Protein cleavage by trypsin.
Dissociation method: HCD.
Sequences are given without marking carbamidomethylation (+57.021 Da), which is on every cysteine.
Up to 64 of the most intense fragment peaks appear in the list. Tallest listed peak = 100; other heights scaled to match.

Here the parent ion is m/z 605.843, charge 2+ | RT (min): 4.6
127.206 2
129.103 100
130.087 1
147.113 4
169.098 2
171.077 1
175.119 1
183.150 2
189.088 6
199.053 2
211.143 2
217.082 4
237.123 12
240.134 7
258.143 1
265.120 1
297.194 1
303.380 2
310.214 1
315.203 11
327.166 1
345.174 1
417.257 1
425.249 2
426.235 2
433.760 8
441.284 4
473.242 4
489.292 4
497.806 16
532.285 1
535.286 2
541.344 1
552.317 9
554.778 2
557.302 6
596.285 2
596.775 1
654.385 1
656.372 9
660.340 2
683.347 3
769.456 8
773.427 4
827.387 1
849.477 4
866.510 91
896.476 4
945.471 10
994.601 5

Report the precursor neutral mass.
By the relation M = (m/z − 1.00728) × 2, M is 1209.671 Da.

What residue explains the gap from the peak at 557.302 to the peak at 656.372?
The gap amounts to 99.070; the matching residue is valine (V) at residue mass 99.068.

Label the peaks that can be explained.
y1 +K = 147.113; y3 +PA = 315.203; y5 +NQ = 557.302; y6 +V = 656.372; y7 +I = 769.456; y8 +P = 866.510; y8(2+) = 433.760; y9 +K = 994.601; y9(2+) = 497.806; b2 +SE = 217.082; b3 +K = 345.174; b6 +PIV = 654.385; b8 +NQ = 896.476; y1-H2O = 129.103; y1-NH3 = 130.087; y3-H2O = 297.194; y4-NH3 = 426.235; y8-NH3 = 849.477; y8-NH3(2+) = 425.249; y9-NH3(2+) = 489.292; b3-H2O = 327.166; a2 = 189.088; int(PA) = 169.098; int(PI-CO) = 183.150; int(PI) = 211.143; int(EK-H2O) = 240.134; int(EK) = 258.143; int(PIV) = 310.214; int(PIVNQ) = 552.317

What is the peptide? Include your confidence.
SEKPIVNQPAK
Posterior probability: 99%

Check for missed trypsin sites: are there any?
There are none.

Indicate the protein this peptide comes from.
SAM domain-containing protein (AWC38_SpisGene13346, A0A2B4RZB1), residues 24 to 34.

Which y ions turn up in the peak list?
y1, y3, y5, y6, y7, y8 and y9.

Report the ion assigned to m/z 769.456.
m/z 769.456 is identified as y7, representing the last 7 residues (IVNQPAK), charge 1+.